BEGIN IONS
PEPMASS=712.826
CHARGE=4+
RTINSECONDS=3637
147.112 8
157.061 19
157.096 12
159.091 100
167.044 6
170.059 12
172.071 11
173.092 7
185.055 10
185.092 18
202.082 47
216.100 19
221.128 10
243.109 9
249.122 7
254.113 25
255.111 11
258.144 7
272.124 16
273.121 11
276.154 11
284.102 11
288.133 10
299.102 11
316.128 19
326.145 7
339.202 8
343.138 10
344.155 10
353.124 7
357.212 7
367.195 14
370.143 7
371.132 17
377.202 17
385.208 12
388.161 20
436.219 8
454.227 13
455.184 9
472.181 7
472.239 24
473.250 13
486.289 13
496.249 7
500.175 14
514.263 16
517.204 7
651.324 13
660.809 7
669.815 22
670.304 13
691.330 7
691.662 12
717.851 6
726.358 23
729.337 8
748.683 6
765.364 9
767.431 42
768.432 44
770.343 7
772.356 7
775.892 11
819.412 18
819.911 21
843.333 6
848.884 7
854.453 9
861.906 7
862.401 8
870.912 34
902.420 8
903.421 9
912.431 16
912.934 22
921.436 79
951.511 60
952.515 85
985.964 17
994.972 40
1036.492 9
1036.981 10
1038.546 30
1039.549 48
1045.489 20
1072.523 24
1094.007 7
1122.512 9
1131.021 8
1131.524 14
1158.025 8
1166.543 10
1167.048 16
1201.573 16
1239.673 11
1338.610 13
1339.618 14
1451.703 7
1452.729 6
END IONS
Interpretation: SNWEAGNTFTCSVLHEGLHNHHTEK
Reliability: 99%
Modifications: none | Calculated mass: 2847.2783 Da | Backbone bonds with an ion: 21 of 24 | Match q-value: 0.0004 | Residues whose order the peaks leave open: S1-N2, G6-N7, G17-L18
Labelled peaks: 147.112 (y1); 276.154 (y2); 377.202 (y3); 514.263 (y4); 651.324 (y5); 765.364 (y6); 902.420 (y7); 1072.523 (y9); 1201.573 (y10); 669.815 (y11²⁺); 1451.703 (y12); 726.358 (y12²⁺); 775.892 (y13²⁺); 819.412 (y14²⁺); 870.912 (y15²⁺); 921.436 (y16²⁺); 994.972 (y17²⁺); 1045.489 (y18²⁺); 1131.021 (y20²⁺); 1166.543 (y21²⁺); 202.082 (b2); 388.161 (b3); 517.204 (b4); 258.144 (y2-H2O); 496.249 (y4-H2O); 249.122 (y4-NH3²⁺); 660.809 (y11-H2O²⁺); 717.851 (y12-NH3²⁺); 861.906 (y15-H2O²⁺); 862.401 (y15-NH3²⁺); 912.431 (y16-H2O²⁺); 912.934 (y16-NH3²⁺); 985.964 (y17-H2O²⁺); 1036.492 (y18-H2O²⁺); 1036.981 (y18-NH3²⁺); 1094.007 (y19-NH3²⁺); 1122.512 (y20-NH3²⁺); 1158.025 (y21-NH3²⁺); 185.055 (b2-NH3); 371.132 (b3-NH3); 500.175 (b4-NH3); 843.333 (b8-NH3); 172.071 (int. GN); 216.100 (int. NT); 243.109 (int. AGN); 288.133 (int. WE-CO); 316.128 (int. WE); 344.155 (int. AGNT); 159.091 (Imm-W); 819.911 (y14²⁺ M+1); 903.421 (y7 M+1); 1131.524 (y20²⁺ M+1); 1167.048 (y21²⁺ M+1)
Likely interfering peptide: SPSLSPSPPSPIEK, charge 2, m/z 711.88; its peaks: 185.092 (b2); 272.124 (b3); 385.208 (b4); 472.239 (b5); 486.289 (y4); 767.431 (y7); 854.453 (y8); 951.511 (y9); 1038.546 (y10)

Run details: The sample was prepared from Rattus norvegicus. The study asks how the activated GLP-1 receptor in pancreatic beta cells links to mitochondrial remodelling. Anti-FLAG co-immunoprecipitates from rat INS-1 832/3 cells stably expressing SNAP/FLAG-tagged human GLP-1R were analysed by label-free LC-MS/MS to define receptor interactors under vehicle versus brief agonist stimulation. Anti-FLAG bead pull-down of SNAP/FLAG-hGLP-1R from INS-1 832/3 lysates; on-bead trypsin digestion in 1 M urea, C18 desalting; nano-LC on 75 cm C18 column, 90 min gradient; Q Exactive positive-mode DDA top-12 HCD. The sample: material: beta cell line (insulinoma cells); extract: anti-FLAG co-immunoprecipitate, on-bead tryptic digest. enzyme=trypsin. Setup: Q Exactive, HCD.